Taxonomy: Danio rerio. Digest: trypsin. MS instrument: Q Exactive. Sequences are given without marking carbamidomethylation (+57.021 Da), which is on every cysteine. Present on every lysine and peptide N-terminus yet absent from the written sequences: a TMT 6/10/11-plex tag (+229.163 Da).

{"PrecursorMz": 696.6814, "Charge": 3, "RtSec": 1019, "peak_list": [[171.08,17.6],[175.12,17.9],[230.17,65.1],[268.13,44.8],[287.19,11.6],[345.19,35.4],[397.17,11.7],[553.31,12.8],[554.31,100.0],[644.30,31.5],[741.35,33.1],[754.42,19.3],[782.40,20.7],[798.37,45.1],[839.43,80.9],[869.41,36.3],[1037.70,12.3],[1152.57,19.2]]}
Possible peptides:
1) GPP(ox)GPMGPP(ox)GLAGPP(ox)GEP(ox)GR | 0.70
Precursor neutral mass: 2087.022 Da
Fragment matches: 175.12 is y1 +R, 345.19 is y3 +P(ox)G, 644.30 is y6 +P(ox)GE, 741.35 is y7 +P, 798.37 is y8 +G, 869.41 is y9 +A, 1152.57 is y12 +P(ox)GL, 287.19 is b1 +G, 554.31 is b4 +PP(ox)G, 782.40 is b6 +PM, 839.43 is b7 +G, 754.42 is a6, 171.08 is int(P(ox)G), 268.13 is int(PP(ox)G), 397.17 is int(PP(ox)GE), 230.17 is whole tag